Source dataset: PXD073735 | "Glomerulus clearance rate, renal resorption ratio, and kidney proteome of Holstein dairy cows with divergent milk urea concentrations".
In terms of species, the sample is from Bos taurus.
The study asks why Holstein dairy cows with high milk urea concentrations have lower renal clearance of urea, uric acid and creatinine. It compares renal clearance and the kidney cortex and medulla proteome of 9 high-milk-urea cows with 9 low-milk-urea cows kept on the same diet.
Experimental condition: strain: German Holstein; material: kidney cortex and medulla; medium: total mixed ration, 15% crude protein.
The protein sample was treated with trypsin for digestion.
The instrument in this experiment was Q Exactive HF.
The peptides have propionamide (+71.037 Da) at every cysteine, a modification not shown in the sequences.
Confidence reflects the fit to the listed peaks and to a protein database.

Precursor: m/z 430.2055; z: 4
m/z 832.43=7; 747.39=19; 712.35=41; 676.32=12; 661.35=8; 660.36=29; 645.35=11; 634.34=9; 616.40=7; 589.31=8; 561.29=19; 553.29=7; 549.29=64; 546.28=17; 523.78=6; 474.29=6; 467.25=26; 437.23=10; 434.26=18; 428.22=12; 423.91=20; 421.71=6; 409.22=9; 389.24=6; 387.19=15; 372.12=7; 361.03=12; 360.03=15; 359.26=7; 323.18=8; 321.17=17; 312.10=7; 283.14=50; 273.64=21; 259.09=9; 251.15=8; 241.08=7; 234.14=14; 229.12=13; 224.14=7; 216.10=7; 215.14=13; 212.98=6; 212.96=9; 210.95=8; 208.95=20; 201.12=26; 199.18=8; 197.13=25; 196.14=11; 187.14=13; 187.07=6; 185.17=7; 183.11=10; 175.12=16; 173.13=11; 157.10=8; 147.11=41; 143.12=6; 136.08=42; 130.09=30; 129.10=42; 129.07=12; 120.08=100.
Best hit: EEMQNNVEVVHAYR
Conf.: highly likely
Monoisotopic mass: 1716.7890 Da
Error: +2.3 ppm
Intensity explained: 16%
Order not fixed by the main ion series: M3-V7, E8-V9, A12-Y13
Matched peaks: 136.08 -> Imm-Y, 273.64 -> y(4)++, 546.28 -> y(4)+, 175.12 -> y(1)+, 428.22 -> y(7)-H2O++, 645.35 -> y(5)+, 437.23 -> y(7)++, 259.09 -> b(2)+, 409.22 -> y(3)+, 323.18 -> y(5)++, 372.12 -> b(3)-H2O+, 241.08 -> b(2)-H2O+
Likely also present: FYDLSSK, 2+, precursor 430.21. Ions: 147.11 -> y(1)+, 234.14 -> y(2)+, 321.17 -> y(3)+, 434.26 -> y(4)+, 549.29 -> y(5)+, 712.35 -> y(6)+